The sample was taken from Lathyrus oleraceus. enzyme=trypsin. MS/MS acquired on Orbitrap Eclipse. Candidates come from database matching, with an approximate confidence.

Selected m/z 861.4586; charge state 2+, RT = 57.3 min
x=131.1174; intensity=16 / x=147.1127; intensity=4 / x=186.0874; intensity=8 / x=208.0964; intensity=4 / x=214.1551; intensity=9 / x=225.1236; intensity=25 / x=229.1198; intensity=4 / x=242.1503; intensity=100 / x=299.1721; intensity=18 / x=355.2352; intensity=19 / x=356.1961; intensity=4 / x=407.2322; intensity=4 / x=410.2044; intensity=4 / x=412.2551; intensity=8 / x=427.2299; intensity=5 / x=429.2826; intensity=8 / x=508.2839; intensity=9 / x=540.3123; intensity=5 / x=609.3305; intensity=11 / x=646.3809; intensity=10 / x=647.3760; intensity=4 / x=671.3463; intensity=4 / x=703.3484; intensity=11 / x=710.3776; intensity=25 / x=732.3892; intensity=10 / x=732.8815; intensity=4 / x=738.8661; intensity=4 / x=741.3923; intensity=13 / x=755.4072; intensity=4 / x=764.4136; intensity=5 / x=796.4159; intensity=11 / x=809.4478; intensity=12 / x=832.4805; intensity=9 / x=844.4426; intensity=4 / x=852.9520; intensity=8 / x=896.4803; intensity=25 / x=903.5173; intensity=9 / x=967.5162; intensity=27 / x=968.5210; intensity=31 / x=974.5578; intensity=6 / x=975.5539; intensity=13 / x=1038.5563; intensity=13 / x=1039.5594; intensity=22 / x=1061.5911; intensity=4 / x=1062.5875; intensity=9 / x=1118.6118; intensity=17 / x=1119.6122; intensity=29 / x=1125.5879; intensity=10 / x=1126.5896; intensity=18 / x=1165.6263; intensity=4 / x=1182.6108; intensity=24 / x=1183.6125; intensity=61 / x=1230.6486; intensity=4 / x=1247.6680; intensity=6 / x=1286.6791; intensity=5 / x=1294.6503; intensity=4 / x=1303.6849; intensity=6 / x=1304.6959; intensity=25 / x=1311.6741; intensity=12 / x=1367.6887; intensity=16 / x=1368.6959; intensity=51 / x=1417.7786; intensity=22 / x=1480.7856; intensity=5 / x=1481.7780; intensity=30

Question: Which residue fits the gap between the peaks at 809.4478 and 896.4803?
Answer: gap=87.0325; residue=serine (S); residue mass=87.0320

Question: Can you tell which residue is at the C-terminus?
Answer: K, lysine.

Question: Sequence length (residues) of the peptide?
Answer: Peptide length = 17 residues.

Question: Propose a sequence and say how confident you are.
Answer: IQLGQGSAASVTTTM[Oxidation]LK
Confidence in the match: 99%

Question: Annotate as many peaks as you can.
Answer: 242.15 is b(2) | 968.52 is y(9)+i | 967.52 is y(9) | 225.12 is b(2)-17 | 710.38 is y(6) | 896.48 is y(8) | 1182.61 is y(12) | 355.24 is b(3) | 299.17 is int QLG | 1118.61 is y(12)-64 | 1367.69 is y(14) | 1038.56 is y(10) | 809.45 is y(7) | 796.42 is y(16)-17^2 | 609.33 is y(5) | 646.38 is y(6)-64 | 1125.59 is y(11) | 832.48 is y(8)-64 | 214.16 is a(2) | 903.52 is y(9)-64 | 508.28 is y(4) | 186.09 is int GQ | 852.95 is precursor-17^2 | 412.26 is b(4) | 974.56 is y(10)-64 | 1303.68 is y(14)-64 | 540.31 is b(5) | 1480.79 is y(15) | 427.23 is int QLGQ | 1061.59 is y(11)-64 | 356.20 is int LGQG | 407.23 is y(3) | 147.11 is y(1) | 755.41 is b(8)

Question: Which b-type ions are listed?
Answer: b2, b3, b4, b5 and b8.

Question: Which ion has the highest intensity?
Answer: That's b(2) at m/z 242.1503, in other words the first 2 residues (IQ), charge 1+.